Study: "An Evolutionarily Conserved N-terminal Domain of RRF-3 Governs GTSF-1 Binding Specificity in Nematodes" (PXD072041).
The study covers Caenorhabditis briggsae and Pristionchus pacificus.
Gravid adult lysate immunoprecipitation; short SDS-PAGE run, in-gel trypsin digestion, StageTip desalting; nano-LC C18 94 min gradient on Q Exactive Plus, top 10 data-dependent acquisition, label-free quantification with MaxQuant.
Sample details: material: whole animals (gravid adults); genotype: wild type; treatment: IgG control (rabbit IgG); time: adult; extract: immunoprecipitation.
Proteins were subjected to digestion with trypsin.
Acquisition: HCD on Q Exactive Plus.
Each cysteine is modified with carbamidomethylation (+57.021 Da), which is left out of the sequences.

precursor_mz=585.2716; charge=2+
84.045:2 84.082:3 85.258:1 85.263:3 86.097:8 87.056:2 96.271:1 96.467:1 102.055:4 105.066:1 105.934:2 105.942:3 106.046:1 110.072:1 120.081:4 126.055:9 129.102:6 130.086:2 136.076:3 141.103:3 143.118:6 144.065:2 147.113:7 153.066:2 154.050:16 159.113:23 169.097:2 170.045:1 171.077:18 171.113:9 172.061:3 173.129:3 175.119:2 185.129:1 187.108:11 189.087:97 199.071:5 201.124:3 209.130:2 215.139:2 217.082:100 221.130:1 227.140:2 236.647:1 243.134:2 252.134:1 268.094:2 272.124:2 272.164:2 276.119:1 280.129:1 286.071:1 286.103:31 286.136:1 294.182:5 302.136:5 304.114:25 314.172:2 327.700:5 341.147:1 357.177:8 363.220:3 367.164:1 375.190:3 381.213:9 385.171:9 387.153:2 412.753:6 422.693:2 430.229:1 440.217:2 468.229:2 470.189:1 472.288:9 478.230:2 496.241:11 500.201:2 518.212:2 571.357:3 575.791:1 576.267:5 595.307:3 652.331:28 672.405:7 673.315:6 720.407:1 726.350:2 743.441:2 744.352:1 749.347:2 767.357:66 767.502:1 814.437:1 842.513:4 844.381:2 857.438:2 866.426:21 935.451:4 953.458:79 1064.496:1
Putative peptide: SESVDGVDSFK
How sure: 0.99
Matched intensity: 74%
Order taken from the database: S1-E2
Assigned peaks: 147.113 is y1+; 294.182 is y2+; 381.213 is y3+; 496.241 is y4+; 595.307 is y5+; 652.331 is y6+; 767.357 is y7+; 866.426 is y8+; 953.458 is y9+; 217.082 is b2+; 304.114 is b3+; 518.212 is b5+; 129.102 is y1-H2O+; 130.086 is y1-NH3+; 478.230 is y4-H2O+; 749.347 is y7-H2O+; 935.451 is y9-H2O+; 468.229 is y9-H2O++; 1064.496 is y10-H2O+; 199.071 is b2-H2O+; 286.103 is b3-H2O+; 385.171 is b4-H2O+; 500.201 is b5-H2O+; 189.087 is a2+; 276.119 is a3+; 576.267 is parent-H2O++; 159.113 is internal SV-CO; 169.097 is internal SV-H2O; 187.108 is internal SV; 272.124 is internal VDG; 302.136 is internal SVD; 387.153 is internal DGVD; 84.045 is immonium E-H2O; 84.082 is immonium K-NH3; 102.055 is immonium E; 120.081 is immonium F